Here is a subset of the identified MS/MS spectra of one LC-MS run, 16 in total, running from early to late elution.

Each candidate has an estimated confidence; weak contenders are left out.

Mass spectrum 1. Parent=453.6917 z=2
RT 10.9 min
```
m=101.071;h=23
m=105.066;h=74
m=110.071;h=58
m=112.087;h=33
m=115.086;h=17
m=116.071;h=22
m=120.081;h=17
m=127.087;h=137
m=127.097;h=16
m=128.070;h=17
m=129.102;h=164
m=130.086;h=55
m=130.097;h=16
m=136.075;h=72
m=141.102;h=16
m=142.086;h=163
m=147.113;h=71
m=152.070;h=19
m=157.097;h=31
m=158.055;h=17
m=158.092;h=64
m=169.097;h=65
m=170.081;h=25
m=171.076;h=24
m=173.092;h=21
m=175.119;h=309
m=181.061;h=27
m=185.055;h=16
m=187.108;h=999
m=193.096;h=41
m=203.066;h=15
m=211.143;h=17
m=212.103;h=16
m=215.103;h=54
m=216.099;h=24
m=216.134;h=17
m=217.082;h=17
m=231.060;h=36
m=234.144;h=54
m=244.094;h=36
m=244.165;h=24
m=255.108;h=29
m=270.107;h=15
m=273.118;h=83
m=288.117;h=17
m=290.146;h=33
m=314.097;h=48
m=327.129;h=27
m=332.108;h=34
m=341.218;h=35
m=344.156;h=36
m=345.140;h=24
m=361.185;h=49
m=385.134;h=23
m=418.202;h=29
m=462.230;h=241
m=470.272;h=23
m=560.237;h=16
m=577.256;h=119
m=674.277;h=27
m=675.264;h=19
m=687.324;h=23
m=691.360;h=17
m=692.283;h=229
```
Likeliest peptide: DVDDTADR
Certainty: high
Peak identities: a_2 187.108; y_1 175.119; y_4 462.230; y_6 692.283; y_5 577.256; y_2-NH3 273.118; y_1-NH3 158.092; b_2 215.103; y_3 361.185; int(DDT-H2O) 314.097; int(DD) 231.060; y_3-NH3 344.156; int(DDT) 332.108; y_2 290.146; imm(R-NH3) 112.087; y_6-H2O 674.277; int(TA) 173.092; y_6-NH3 675.264; int(DTA) 288.117; int(DT) 217.082; int(DTA-H2O) 270.107; int(DD-CO) 203.066

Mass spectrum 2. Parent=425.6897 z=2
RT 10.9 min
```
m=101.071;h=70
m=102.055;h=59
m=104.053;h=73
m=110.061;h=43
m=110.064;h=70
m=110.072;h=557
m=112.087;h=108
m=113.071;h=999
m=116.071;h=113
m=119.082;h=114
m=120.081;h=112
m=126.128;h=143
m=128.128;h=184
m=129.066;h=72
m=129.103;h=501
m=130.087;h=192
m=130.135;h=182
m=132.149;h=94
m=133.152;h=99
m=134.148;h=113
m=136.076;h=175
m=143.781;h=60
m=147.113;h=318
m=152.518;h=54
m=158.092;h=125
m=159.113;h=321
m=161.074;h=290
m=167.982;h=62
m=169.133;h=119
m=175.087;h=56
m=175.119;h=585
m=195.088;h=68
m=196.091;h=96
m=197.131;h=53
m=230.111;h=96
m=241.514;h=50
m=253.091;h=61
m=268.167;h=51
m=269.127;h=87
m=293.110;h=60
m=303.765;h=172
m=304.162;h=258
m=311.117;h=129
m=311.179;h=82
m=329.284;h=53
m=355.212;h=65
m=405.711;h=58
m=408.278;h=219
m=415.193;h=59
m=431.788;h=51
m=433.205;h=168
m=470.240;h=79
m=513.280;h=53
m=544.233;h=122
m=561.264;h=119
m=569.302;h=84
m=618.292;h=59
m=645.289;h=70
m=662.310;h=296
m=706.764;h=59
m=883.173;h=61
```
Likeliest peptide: GMTQEER
Certainty: high
Peak identities: y_1 175.119; y_5 662.310; a_2 161.074; y_2 304.162; y_3 433.205; y_1-NH3 158.092; y_4-NH3 544.233; y_4 561.264; imm(R-NH3) 112.087; imm(M) 104.053; y_5-NH3 645.289; imm(Q) 101.071; imm(E) 102.055; y_3-H2O 415.193

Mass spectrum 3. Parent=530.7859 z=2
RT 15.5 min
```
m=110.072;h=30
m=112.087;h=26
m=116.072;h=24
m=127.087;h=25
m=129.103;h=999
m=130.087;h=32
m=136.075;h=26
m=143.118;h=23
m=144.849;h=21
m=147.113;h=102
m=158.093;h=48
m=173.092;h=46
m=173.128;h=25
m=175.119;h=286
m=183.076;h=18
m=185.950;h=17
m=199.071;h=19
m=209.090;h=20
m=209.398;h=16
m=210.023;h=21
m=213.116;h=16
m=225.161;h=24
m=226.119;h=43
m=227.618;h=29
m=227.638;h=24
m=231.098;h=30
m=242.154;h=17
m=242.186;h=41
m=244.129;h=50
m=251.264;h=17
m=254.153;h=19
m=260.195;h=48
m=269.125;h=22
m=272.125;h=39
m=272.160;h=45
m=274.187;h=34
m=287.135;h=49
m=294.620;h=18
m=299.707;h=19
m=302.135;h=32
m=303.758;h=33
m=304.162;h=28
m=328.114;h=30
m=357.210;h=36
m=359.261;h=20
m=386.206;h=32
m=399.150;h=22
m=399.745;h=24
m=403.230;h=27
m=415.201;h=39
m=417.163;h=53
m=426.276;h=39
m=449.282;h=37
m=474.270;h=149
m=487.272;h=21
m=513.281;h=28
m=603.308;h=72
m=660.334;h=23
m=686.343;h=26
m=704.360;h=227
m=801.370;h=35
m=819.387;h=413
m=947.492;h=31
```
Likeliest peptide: LKDTEAVER
Certainty: high
Peak identities: y_7 819.387; y_1 175.119; y_6 704.360; y_4 474.270; y_5 603.308; int(DTEA) 417.163; y_2-NH3 287.135; y_1-NH3 158.093; b_2 242.186; b_3 357.210; y_7-H2O 801.370; int(TEA) 302.135; y_3-NH3 386.206; y_8 947.492; y_2 304.162; y_3 403.230; imm(R-NH3) 112.087; y_6-H2O 686.343; b_2-NH3 225.161

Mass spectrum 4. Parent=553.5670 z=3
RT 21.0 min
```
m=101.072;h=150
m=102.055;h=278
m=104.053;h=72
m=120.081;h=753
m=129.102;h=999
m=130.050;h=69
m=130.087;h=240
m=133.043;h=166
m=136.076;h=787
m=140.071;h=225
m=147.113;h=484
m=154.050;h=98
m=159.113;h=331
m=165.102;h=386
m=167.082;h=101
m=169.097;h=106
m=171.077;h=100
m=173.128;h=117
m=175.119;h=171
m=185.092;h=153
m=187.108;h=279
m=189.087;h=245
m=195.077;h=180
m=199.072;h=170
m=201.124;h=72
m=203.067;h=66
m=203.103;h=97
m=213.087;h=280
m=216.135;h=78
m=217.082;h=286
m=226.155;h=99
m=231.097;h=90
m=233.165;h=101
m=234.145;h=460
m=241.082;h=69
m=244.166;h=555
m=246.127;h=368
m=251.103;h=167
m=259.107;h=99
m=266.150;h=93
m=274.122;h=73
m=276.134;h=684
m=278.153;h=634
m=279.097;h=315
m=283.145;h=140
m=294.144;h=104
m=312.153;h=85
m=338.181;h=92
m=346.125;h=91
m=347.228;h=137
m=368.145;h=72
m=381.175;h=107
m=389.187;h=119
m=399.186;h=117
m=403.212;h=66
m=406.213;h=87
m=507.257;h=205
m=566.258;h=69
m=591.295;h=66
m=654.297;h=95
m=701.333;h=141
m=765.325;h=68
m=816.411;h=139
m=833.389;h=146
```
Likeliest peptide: ETVSEESDQM[Oxidation]C[Carbamidomethyl]LSK
Certainty: high
Peak identities: y_1-H2O 129.102; y_1 147.113; y_2 234.145; b_2-H2O 213.087; a_1 102.055; y_1-NH3 130.087; y_4 507.257; imm(C(cam)) 133.043; imm(Q) 101.072; y_3 347.228; b_4-H2O 399.186; a_2 203.103; y_5 654.297; int(SEE) 346.125; b_2 231.097; b_3-H2O 312.153; y_2-H2O 216.135; imm(M) 104.053; y_13++ 765.325

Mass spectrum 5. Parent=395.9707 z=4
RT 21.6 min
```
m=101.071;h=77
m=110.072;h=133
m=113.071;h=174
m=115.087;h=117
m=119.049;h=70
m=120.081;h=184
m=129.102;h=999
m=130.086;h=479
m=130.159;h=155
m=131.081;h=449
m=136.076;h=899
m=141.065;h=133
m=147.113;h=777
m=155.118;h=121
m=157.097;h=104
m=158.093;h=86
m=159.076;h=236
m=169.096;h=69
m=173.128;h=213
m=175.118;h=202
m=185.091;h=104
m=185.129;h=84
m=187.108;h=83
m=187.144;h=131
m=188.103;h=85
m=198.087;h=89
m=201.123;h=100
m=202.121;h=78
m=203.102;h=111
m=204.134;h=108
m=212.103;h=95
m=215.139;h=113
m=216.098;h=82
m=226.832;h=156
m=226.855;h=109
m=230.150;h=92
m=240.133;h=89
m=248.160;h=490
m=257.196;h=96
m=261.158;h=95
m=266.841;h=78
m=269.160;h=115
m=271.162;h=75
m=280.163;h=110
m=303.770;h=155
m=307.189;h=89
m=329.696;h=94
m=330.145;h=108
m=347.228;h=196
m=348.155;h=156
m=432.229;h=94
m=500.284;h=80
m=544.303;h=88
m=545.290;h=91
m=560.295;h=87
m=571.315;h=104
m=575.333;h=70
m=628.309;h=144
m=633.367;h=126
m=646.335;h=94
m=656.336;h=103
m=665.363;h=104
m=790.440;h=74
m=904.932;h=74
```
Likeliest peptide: KKPSYVSAGTNTVTK
Certainty: fairly high
Peak identities: b_2++ 129.102; imm(Y) 136.076; y_1 147.113; y_2 248.160; y_1-NH3 130.086; int(SA-CO) 131.081; int(SA) 159.076; int(TV-CO) 173.128; y_3 347.228; int(PSY) 348.155; int(SA-H2O) 141.065; int(PSY-H2O) 330.145; int(PS-CO) 157.097; int(PS) 185.091; int(TV) 201.123; b_2 257.196; y_6-NH3 646.335; y_2-H2O 230.150; y_5-NH3 545.290; int(TN-H2O) 198.087; y_5-H2O 544.303; int(TN-CO) 188.103; int(VS) 187.108; int(TN) 216.098; b_5+++ 202.121; b_7 790.440; int(VS-H2O) 169.096

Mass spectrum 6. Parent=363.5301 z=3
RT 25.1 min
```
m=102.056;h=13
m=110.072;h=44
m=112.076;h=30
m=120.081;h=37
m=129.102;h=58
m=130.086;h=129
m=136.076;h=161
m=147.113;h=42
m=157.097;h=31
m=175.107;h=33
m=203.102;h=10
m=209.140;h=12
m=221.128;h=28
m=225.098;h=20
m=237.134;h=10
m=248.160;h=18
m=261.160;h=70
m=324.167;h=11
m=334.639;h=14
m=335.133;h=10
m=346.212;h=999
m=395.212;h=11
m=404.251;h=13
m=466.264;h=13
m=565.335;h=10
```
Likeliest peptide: TTPSHVAFTK
Certainty: high
Peak identities: y_1-NH3 130.086; y_1-H2O 129.102; imm(H) 110.072; y_1 147.113; imm(F) 120.081; a_2 175.107; y_2 248.160; y_4 466.264; y_7++ 395.212; b_2 203.102; y_5 565.335

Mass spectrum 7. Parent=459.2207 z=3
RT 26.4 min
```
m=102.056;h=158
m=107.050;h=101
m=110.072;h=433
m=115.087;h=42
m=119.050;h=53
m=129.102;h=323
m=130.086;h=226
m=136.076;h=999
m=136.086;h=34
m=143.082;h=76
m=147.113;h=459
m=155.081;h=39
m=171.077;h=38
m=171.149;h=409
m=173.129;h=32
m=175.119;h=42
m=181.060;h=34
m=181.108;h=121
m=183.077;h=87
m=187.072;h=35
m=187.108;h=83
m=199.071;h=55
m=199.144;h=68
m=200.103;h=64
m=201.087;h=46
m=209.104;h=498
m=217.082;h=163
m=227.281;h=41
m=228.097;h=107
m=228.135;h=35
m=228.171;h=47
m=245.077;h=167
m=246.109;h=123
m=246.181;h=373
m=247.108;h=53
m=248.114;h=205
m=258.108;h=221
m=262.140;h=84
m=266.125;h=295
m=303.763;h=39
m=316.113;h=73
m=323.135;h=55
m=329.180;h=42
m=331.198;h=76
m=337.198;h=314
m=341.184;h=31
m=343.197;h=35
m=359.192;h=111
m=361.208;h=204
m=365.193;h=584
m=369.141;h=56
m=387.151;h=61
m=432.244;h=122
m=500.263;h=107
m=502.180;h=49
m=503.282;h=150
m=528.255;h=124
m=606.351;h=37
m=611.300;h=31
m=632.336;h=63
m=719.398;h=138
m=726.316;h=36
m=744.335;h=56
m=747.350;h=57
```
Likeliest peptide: HAGVYTDEAADVK
Certainty: high
Peak identities: imm(Y) 136.076; b_4 365.193; b_2 209.104; y_1 147.113; imm(H) 110.072; y_2 246.181; y_1-H2O 129.102; a_4 337.198; b_3 266.125; y_1-NH3 130.086; int(AAD) 258.108; b_3-H2O 248.114; y_3 361.208; int(DE) 245.077; int(TD) 217.082; imm(E) 102.056; y_5 503.282; b_5 528.255; y_4 432.244; y_3++ 181.108; a_5 500.263; int(EA-H2O) 183.077; int(AA) 143.082; int(DEA) 316.113; int(DEAA) 387.151; y_7 747.350; b_7 744.335; int(TD-H2O) 199.071; y_2-H2O 228.171; int(EA) 201.087; int(AA-CO) 115.087; b_7-H2O 726.316; int(AD) 187.072; y_3-H2O 343.197; int(AGV) 228.135; b_6-H2O 611.300

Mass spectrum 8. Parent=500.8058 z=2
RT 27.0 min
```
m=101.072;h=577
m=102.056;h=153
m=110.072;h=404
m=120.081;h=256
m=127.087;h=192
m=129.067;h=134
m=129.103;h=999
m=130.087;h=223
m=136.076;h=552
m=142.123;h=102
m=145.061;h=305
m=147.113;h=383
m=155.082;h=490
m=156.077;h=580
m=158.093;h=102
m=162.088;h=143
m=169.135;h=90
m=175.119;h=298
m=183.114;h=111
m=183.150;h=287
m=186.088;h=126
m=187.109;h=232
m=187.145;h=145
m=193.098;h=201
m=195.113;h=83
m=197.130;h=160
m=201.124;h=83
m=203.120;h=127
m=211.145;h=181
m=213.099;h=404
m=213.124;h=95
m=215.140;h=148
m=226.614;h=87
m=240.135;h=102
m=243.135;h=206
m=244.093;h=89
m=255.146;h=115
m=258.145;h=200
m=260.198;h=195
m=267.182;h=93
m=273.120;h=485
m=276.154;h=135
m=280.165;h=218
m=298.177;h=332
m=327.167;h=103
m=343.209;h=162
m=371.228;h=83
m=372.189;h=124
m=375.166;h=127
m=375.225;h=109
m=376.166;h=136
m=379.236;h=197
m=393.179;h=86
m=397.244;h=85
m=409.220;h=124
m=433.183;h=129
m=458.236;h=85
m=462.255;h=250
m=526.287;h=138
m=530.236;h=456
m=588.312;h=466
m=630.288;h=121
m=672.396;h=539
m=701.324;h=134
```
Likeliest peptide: KTVPLSVEK
Certainty: fairly high
Peak identities: y_1-H2O 129.103; y_6 672.396; y_1 147.113; y_4 462.255; y_1-NH3 130.087; y_2-H2O 258.145; imm(E) 102.056; y_2 276.154; y_3 375.225; b_2-NH3 213.124

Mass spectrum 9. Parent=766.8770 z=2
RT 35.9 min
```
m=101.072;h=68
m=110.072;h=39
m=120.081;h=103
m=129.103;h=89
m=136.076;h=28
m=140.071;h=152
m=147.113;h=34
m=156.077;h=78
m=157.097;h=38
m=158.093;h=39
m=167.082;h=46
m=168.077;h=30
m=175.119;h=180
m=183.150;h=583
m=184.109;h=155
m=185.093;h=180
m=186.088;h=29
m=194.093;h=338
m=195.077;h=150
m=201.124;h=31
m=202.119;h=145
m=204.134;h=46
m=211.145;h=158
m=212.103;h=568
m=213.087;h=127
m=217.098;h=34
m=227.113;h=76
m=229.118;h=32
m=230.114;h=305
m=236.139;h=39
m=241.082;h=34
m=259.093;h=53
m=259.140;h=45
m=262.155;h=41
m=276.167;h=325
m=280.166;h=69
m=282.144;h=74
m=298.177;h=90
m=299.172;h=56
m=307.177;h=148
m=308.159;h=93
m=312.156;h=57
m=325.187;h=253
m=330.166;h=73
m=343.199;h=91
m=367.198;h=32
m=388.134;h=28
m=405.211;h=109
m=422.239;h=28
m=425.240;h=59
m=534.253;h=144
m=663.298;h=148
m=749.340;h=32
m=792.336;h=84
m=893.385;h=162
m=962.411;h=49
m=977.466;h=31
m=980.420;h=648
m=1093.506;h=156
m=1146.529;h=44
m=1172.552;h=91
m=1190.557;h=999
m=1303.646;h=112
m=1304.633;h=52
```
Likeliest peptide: QTLPISTEEEETR
Certainty: high
Peak identities: y_10 1190.557; y_8 980.420; int(LP-CO) 183.150; b_2-H2O 212.103; y_2 276.167; b_2 230.114; b_3-H2O 325.187; y_1 175.119; y_7 893.385; int(LP) 211.145; y_9 1093.506; y_5 663.298; a_2 202.119; y_4 534.253; b_2-NH3 213.087; y_11 1303.646; y_3 405.211; y_10-H2O 1172.552; b_3 343.199; int(PIS) 298.177; y_6 792.336; int(PIS-H2O) 280.166; a_1 101.072; int(EE) 259.093; y_8-H2O 962.411; y_2-NH3 259.140; y_1-NH3 158.093; int(EE-H2O) 241.082; int(IS) 201.124; b_4-H2O 422.239; int(EEE) 388.134

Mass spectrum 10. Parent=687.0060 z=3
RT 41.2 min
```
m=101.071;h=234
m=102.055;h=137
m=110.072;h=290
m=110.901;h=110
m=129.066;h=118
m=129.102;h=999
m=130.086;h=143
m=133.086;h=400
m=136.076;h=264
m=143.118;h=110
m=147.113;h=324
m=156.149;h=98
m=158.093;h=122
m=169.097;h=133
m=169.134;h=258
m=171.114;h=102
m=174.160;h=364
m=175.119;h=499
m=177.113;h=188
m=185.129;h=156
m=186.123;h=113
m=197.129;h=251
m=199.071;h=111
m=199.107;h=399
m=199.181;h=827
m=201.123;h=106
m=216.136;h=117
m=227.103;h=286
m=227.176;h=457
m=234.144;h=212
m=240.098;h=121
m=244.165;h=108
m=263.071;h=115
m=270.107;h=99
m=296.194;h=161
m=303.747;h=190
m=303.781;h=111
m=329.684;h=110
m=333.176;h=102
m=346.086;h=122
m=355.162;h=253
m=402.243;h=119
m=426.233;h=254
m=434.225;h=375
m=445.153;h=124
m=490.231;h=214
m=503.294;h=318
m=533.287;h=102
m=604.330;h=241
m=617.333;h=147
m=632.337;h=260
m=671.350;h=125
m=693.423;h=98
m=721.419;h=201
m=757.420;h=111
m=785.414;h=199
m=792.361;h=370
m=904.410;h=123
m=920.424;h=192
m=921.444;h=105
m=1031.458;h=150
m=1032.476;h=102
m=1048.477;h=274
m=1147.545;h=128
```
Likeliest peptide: KVDM[Oxidation]PVVPEQQC[Carbamidomethyl]ETNLR
Certainty: high
Peak identities: y_1 175.119; y_6 792.361; y_4 503.294; y_8 1048.477; y_5 632.337; b_4-CH4SO 426.233; imm(Q) 101.071; b_4 490.231; b_7-CH4SO 721.419; b_7 785.414; y_7 920.424; y_8-NH3 1031.458; imm(E) 102.055; y_1-NH3 158.093; y_3 402.243; a_7 757.420

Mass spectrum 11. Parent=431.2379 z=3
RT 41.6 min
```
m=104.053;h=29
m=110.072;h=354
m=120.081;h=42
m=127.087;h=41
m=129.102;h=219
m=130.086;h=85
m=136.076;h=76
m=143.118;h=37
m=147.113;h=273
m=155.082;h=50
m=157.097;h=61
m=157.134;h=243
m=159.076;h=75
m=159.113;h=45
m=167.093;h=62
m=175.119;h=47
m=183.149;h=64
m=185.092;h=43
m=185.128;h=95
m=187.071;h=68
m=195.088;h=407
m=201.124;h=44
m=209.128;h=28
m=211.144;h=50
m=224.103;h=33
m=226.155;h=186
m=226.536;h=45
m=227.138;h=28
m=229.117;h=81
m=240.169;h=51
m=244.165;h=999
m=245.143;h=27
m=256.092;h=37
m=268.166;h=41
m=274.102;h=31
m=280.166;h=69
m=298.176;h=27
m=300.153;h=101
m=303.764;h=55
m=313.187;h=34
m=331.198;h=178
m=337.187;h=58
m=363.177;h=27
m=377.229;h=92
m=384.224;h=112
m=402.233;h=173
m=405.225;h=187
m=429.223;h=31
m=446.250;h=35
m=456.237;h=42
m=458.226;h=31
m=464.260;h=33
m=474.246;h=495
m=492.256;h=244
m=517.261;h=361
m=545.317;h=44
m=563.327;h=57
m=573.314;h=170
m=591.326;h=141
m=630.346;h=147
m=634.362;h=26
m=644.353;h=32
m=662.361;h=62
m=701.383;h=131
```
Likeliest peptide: HGPLSVAIDASPK
Certainty: high
Peak identities: y_2 244.165; b_5-H2O 474.246; b_2 195.088; y_5 517.261; imm(H) 110.072; y_1 147.113; b_5 492.256; int(AI-CO) 157.134; y_1-H2O 129.102; b_4 405.225; y_2-H2O 226.155; y_3 331.198; y_4 402.233; b_6-H2O 573.314; y_6 630.346; b_6 591.326; y_7 701.383; y_4-H2O 384.224; int(AID) 300.153; int(AI) 185.128; a_4 377.229; y_1-NH3 130.086; int(ID) 229.117; int(AS) 159.076; int(PLS-H2O) 280.166; int(DA) 187.071; int(PL-CO) 183.149; a_2 167.093; b_7 662.361; y_3-H2O++ 157.097; a_6 563.327; int(GP) 155.082; int(PL) 211.144; int(LS) 201.124; int(SP) 185.092; int(GPL) 268.166; int(GP-CO) 127.087; int(DAS-H2O) 256.092; y_3-H2O 313.187; a_5 464.260; b_7-H2O 644.353; int(DAS) 274.102; y_2-NH3 227.138; int(PLS) 298.176; a_7 634.362

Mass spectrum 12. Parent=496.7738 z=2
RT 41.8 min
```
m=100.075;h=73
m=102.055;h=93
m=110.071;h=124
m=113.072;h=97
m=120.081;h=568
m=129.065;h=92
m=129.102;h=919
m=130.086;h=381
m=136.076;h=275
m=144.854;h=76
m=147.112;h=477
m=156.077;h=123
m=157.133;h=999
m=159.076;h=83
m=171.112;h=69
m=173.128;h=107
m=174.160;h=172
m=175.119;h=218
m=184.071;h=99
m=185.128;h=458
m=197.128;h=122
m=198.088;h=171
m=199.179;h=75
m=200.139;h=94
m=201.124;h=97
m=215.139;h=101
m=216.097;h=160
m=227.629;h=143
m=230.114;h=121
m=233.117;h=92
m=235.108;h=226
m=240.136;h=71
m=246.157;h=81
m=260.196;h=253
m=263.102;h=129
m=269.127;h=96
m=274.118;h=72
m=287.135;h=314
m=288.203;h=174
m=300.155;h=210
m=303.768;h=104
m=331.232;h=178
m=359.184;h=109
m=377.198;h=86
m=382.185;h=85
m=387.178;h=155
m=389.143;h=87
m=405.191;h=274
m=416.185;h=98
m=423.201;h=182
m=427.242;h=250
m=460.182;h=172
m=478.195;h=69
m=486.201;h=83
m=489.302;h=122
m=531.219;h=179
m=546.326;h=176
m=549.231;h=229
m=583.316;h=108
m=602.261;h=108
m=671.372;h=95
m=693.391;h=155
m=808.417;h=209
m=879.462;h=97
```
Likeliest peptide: LADFGSAAIK
Certainty: high
Peak identities: a_2 157.133; y_1-H2O 129.102; imm(F) 120.081; y_1 147.112; b_2 185.128; y_1-NH3 130.086; int(GSAA) 287.135; y_2 260.196; b_3 300.155; y_8 808.417; y_3 331.232; y_6 546.326; int(GSA-H2O) 198.088; int(GSA) 216.097; y_7 693.391; y_5 489.302; int(SAA) 230.114; y_9 879.462

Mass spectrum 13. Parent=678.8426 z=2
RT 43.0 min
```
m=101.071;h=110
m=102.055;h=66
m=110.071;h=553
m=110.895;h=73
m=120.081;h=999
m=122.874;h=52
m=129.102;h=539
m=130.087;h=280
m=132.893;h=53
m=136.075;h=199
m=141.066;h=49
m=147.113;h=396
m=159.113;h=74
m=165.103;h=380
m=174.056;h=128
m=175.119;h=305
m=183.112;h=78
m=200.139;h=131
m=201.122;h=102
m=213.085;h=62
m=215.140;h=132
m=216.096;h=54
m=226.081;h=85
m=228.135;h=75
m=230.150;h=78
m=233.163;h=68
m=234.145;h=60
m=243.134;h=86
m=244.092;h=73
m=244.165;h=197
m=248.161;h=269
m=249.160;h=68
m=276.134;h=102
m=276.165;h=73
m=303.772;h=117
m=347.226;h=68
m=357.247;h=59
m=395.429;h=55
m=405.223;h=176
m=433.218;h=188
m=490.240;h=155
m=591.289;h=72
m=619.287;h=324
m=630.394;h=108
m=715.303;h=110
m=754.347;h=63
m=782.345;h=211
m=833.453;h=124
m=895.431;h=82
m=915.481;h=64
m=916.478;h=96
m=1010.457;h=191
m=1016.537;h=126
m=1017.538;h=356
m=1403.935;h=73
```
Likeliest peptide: [Gln->pyro-Glu]-QLAHGEYIDVTK
Certainty: high
Peak identities: imm(H) 110.071; y_1-H2O 129.102; y_1 147.113; b_6 619.287; y_1-NH3 130.087; y_2 248.161; b_7 782.345; imm(Y) 136.075; b_9 1010.457; b_4 433.218; a_4 405.223; b_5 490.240; imm(Q) 101.071; b_8 895.431; y_2-H2O 230.150; a_6 591.289; y_3 347.226; imm(E) 102.055; a_7 754.347

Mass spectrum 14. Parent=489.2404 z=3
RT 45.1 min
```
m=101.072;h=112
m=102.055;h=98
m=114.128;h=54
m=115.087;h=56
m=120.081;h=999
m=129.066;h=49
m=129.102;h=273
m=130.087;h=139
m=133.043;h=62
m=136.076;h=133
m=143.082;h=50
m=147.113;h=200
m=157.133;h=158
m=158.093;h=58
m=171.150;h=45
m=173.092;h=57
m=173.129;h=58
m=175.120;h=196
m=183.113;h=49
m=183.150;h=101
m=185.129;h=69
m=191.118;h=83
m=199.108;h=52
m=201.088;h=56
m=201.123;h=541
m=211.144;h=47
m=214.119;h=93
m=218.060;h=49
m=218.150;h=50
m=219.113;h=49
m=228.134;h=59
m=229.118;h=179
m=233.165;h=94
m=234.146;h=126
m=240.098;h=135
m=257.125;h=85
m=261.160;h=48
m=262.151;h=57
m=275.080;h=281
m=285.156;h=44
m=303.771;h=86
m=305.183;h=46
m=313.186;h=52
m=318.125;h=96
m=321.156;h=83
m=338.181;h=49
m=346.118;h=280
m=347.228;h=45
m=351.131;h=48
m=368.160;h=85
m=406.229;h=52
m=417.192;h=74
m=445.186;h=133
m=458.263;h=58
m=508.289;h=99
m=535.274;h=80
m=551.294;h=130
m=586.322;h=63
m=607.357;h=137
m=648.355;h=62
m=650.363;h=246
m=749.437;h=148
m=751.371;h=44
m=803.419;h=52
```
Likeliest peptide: C[Carbamidomethyl]GGAVFAAEQQLSK
Certainty: high
Peak identities: imm(F) 120.081; b_3 275.080; b_4 346.118; y_1-H2O 129.102; y_1 147.113; y_1-NH3 130.087; b_5 445.186; y_2 234.146; imm(Q) 101.072; imm(E) 102.055; a_4 318.125; a_5 417.192; y_5-NH3 586.322; a_1 133.043; int(GAV) 228.134; y_4-NH3 458.263; y_7 803.419; b_2 218.060; y_3 347.228; int(GGAV) 285.156

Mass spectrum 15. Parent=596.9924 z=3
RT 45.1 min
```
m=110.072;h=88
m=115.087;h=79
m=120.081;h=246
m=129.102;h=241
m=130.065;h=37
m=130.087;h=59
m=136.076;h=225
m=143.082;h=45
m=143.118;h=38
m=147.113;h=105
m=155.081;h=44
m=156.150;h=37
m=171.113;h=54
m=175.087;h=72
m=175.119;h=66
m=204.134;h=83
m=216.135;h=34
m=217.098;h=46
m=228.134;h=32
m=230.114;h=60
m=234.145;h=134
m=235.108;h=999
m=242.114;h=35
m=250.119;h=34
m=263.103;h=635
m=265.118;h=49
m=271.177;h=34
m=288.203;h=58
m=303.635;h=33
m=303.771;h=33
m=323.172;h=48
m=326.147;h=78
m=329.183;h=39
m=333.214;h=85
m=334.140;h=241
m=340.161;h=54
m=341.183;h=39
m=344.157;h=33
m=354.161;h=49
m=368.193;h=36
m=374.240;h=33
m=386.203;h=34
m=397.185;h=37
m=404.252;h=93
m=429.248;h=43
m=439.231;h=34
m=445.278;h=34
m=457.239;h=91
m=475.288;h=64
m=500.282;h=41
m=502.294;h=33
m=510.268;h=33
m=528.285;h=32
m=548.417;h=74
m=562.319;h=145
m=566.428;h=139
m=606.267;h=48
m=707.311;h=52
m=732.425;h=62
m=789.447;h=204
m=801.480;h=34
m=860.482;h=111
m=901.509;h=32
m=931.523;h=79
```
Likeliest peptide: TPENQHLAPGSVIAAVGK
Certainty: fairly high
Peak identities: y_1-H2O 129.102; y_1 147.113; imm(H) 110.072; y_2 204.134; y_1-NH3 130.087; a_2 171.113; b_6 707.311; b_6++ 354.161; y_5 445.278; y_9 801.480; y_4 374.240
Probable second peptide in the scan: DFAAGGISAAVSK, 2+, precursor 597.31. Ions: y_2 234.145; b_2 263.103; y_3 333.214; b_3 334.140; y_4 404.252; y_5 475.288; y_6 562.319; y_8 732.425; y_9 789.447; y_10 860.482; y_11 931.523

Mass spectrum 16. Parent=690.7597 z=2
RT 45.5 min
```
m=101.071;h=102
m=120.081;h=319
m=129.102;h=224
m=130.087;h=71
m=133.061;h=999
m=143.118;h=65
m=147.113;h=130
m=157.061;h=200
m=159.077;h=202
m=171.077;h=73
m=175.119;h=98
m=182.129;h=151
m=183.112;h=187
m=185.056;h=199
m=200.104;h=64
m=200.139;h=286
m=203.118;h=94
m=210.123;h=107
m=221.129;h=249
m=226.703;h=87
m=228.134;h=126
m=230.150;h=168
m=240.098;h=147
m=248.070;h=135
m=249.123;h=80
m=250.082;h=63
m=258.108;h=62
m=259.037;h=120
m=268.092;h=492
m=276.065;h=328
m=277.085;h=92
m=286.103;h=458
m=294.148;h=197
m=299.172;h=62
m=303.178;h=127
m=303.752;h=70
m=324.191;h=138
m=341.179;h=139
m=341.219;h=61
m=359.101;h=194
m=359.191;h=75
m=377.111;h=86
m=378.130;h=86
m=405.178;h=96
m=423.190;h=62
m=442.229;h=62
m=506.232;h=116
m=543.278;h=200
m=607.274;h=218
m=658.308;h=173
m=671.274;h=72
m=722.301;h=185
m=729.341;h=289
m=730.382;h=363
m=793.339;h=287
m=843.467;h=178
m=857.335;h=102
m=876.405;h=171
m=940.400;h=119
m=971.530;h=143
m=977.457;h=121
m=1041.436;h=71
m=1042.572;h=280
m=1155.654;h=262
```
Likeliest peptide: DC[Carbamidomethyl]TFADTM[Oxidation]EM[Oxidation]K
Certainty: high
Peak identities: b_2 276.065; imm(F) 120.081; y_7-CH4SO 793.339; y_1-H2O 129.102; y_5-CH4SO 607.274; y_2 294.148; b_3-H2O 359.101; y_6-CH4SO 722.301; y_2-CH4SO 230.150; a_2 248.070; y_1 147.113; y_7 857.335; y_3-H2O 405.178; b_3 377.111; y_3-CH4SO 359.191; y_5 671.274; y_1-NH3 130.087; y_3 423.190

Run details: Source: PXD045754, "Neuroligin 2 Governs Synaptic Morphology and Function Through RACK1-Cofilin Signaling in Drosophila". The origin of the sample is Drosophila melanogaster. The study asks how Drosophila Neuroligin 2 (DNlg2) controls F-actin assembly at the neuromuscular junction. Mass spectrometry was used to find DNlg2-interacting proteins. One experiment used GFP-Trap pull-down of EGFP-tagged DNlg2 against a GFP-only control. The other used GST pull-downs of the extracellular and intracellular DNlg2 fragments incubated with adult fly head lysate. Sample details: extract: affinity pull-down. The protease used was trypsin. The peptide ions were fragmented by HCD; the mass spectrometer was Q Exactive.